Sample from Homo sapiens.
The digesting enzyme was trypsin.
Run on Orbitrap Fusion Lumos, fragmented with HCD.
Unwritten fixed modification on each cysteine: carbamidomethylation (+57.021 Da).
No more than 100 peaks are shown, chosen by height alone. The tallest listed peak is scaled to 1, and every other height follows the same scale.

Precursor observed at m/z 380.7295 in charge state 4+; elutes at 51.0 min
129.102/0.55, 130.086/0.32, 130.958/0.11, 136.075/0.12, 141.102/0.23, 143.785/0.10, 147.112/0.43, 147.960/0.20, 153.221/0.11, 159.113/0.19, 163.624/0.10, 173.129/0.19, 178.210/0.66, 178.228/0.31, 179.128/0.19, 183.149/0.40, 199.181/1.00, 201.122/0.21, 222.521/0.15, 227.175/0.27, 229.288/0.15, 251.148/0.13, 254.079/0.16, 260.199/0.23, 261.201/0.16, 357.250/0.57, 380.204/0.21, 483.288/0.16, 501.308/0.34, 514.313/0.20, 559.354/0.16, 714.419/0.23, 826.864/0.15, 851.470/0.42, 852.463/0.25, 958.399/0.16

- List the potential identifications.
  LLSK(gg)IHNVGSPLK - 99%

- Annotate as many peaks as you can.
  * 129.102 = y(1)-H2O
* 130.086 = y(1)-NH3
* 147.112 = y(1)
* 173.129 = internal LS-CO
* 179.128 = y(3) 2+
* 199.181 = a(2)
* 201.122 = internal LS
* 227.175 = b(2)
* 260.199 = y(2)
* 357.250 = y(3)
* 483.288 = y(5)-H2O
* 501.308 = y(5)
* 714.419 = y(7)
* 851.470 = y(8)

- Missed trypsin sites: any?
  Missed cleavages: none.

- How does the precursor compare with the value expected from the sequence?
  m/z (calc) = 380.7293; error = +0.4 ppm.

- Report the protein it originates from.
  DNA mismatch repair protein Msh6 (MSH6, P52701), residues 821 to 833.

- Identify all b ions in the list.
  b2.